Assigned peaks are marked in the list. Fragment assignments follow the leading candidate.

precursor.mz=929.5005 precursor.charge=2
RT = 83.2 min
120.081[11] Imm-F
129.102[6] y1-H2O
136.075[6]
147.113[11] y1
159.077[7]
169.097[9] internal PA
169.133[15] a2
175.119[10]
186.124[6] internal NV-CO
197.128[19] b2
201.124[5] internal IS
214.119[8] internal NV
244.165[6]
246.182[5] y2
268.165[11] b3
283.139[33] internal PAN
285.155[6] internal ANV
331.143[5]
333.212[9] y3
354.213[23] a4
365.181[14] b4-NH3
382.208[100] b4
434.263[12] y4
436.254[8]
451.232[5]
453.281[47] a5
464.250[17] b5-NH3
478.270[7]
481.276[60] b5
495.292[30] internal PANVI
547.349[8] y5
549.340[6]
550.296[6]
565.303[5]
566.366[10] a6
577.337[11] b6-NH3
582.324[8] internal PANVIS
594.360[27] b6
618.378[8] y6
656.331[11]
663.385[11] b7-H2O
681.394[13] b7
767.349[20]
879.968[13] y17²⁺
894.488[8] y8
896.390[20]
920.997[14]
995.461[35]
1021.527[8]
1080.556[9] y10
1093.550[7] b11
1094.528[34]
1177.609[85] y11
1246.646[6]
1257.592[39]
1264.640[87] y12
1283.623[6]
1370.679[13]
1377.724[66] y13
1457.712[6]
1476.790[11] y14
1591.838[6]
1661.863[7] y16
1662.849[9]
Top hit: VPANVISPGEEFALTSVK
Probability: 99%
PTMs: none
Monoisotopic mass: 1856.9884 Da
Intensity explained: 74%
Backbone bonds with an ion: 16 of 17
From protein: ER membrane protein complex subunit 10 (AXG93_2415s1440, A0A176VVX4)
Protein positions: 138-155
Species: Marchantia polymorpha
Probable second peptide in the scan: SAENSLYVVEGMQFER (2+, m/z 929.93): b2 159.077, y1 175.119, y3 451.232, y6 767.349, y7 896.390, y8 995.461, y9 1094.528, y10 1257.592, y11 1370.679, y12 1457.712

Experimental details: Organism: Marchantia polymorpha. Recorded for this sample: run type: fraction series; material: thallus with rhizoids; pooled conditions: Tak-1, Tak-2, Mpfer-1, Mpmri-1; extract: strong cation exchange fractionation; fraction: SCX fraction 5. Proteolysis: trypsin. Mass spectrometer: Q Exactive Plus. Fragmentation method: HCD.